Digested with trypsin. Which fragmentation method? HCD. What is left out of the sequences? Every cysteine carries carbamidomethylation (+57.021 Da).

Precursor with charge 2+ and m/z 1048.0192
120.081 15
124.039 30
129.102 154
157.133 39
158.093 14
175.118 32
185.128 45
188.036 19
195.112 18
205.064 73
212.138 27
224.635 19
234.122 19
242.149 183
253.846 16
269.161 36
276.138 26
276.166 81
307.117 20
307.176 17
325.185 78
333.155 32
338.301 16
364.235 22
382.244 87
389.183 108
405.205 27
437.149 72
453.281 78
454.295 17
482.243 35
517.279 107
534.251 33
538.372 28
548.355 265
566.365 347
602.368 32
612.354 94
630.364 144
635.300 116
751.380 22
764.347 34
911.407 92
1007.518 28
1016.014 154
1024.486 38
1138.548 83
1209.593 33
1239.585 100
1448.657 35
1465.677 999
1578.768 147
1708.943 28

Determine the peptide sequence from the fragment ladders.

Precursor at m/z 1048.0192 and 2+, hence neutral mass 2094.024 Da.

The y series is read from the C-terminus and starts from water plus a proton (19.018):
y1 175.118: +156.100 = R
y2 276.166: +101.048 = T
y3 405.205: +129.039 = E
y4 534.251: +129.046 = E
y5 635.300: +101.049 = T
y6 764.347: +129.047 = E
y7 911.407: +147.060 = F
y8 1024.486: +113.079 = L/I
y9 1138.548: +114.062 = N
y10 1239.585: +101.037 = T
y12 1465.677: +226.092 = a gap that could be E + P
y13 1578.768: +113.091 = L/I
Gap between the last y ion and the whole peptide (MH+): 516.26 = residues left unassigned

b ions in order from the N-terminus, measured from a proton (1.007):
b2 185.128: +184.121 = a gap that could be A + L/I
b3 242.149: +57.021 = G
b4 389.183: +147.034 = M(+15.99)
b5 517.279: +128.096 = K
b6 630.364: +113.085 = L/I

So far the sequence reads [184.121 Da]GM(+15.99)KL[226.092 Da]TNLFETEETR, with masses in place of the unread parts. L stands for leucine or isoleucine, which have the same mass.

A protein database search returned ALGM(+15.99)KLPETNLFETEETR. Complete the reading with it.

The gap of 184.121 is AL, calculated 184.121.
The gap of 226.092 is PE, calculated 226.095.
The whole peptide comes to 2094.030 Da, against 2094.024 measured.

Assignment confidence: confident, 99%
Identified fragments:
y1+	175.118
y2+	276.166
y3+	405.205
y4+	534.251
y5+	635.300
y6+	764.347
y7+	911.407
y8+	1024.486
y9+	1138.548
y10+	1239.585
y12+	1465.677
y13+	1578.768
b2+	185.128
b3+	242.149
b4+	389.183
b5+	517.279
b6+	630.364
y1-NH3+	158.093
y12-NH3+	1448.657
b4-CH4SO+	325.185
b5-CH4SO+	453.281
b6-CH4SO+	566.365
b6-H2O+	612.354
a2+	157.133
a6+	602.368
internal-GM(+15.99)	205.064
internal-M(+15.99)K	276.138
internal-GM(+15.99)K	333.155
imm(F)	120.081